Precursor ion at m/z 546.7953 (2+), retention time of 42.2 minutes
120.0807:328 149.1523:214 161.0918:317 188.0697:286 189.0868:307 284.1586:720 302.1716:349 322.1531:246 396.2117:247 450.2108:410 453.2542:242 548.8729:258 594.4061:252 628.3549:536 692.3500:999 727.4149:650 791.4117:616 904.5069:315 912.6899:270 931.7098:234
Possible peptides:
* STIVK(gg)QM(ox)R (0.99)
Modifications: a diglycine remnant of ubiquitin on K5 and oxidation on M7 | Precursor mass error: +0.3 ppm | Matched intensity: 73% | Cleavages seen: 5 of 7 | Precursor neutral mass: 1091.576 Da
Assignments: y2 = 322.1531, y3 = 450.2108, y4 = 692.3500, y5 = 791.4117, y5++ = 396.2117, y6 = 904.5069, b2 = 189.0868, b3 = 302.1716, y4-CH4SO = 628.3549, y5-CH4SO = 727.4149, b3-H2O = 284.1586, a2 = 161.0918

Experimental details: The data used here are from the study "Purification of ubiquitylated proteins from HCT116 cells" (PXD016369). The biological source of the sample is Homo sapiens. The sample: strain: HCT116; material: cells; health: colon carcinoma; treatment: untreated; dose: 0 M; time: 0 min; extract: di-Gly peptide enrichment of TUBE-captured ubiquitylated proteins. The peptides come from proteins digested with trypsin. Instrument used: Q Exactive.